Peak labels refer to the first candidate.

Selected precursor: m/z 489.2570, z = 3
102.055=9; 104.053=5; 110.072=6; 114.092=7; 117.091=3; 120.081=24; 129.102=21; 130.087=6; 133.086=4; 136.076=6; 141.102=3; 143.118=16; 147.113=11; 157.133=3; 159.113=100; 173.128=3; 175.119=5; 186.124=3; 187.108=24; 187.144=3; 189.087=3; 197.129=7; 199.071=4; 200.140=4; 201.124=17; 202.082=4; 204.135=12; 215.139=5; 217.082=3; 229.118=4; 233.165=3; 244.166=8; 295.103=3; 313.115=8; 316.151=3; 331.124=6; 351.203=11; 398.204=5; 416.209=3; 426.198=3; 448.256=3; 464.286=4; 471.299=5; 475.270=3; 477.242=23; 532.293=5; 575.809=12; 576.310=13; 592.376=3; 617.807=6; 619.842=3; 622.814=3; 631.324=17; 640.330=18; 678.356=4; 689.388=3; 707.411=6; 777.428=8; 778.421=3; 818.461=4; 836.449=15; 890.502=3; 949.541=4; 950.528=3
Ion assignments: 147.113 = y1 +K; 204.135 = y2 +G; 351.203 = y3 +F; 464.286 = y4 +I; 592.376 = y5 +K; 707.411 = y6 +D; 836.449 = y7 +E; 949.541 = y8 +I; 475.270 = y8(2+); 532.293 = y9(2+) +N; 575.809 = y10(2+) +S; 640.330 = y11(2+) +E; 187.108 = b2 +SV; 316.151 = b3 +E; 129.102 = y1-H2O; 130.087 = y1-NH3; 186.124 = y2-H2O; 631.324 = y11-H2O(2+); 622.814 = b11-H2O(2+); 159.113 = a2; 189.087 = int. ES-CO; 199.071 = int. ES-H2O; 201.124 = int. VE-CO; 202.082 = int. SN; 217.082 = int. ES; 229.118 = int. VE; 313.115 = int. ESN-H2O; 331.124 = int. ESN; 102.055 = imm. E; 120.081 = imm. F; 576.310 = y10(2+) M+1
ID: SVESNIEDKIFGK - 99%
Modifications: none; Mass error: +2.1 ppm; Explained intensity: 69%; Backbone bonds with an ion: 11 of 12; Protein: Breast cancer type 1 susceptibility protein (BRCA1, P38398); Location: 451-463; Taxon: Homo sapiens; Precursor neutral mass: 1464.749 Da; Stretches of unproven order: S1-V2

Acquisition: This one is from Homo sapiens. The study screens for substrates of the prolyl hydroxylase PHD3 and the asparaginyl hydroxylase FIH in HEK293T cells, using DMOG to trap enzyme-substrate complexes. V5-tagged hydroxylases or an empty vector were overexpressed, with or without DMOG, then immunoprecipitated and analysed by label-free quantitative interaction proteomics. Experimental condition: strain: HEK293T; medium: DMEM with 10% fetal calf serum and 2 mM glutamine; method: Q Exactive, HCD, label-free. The enzyme used for digestion was trypsin. Tandem mass spectra were obtained by HCD.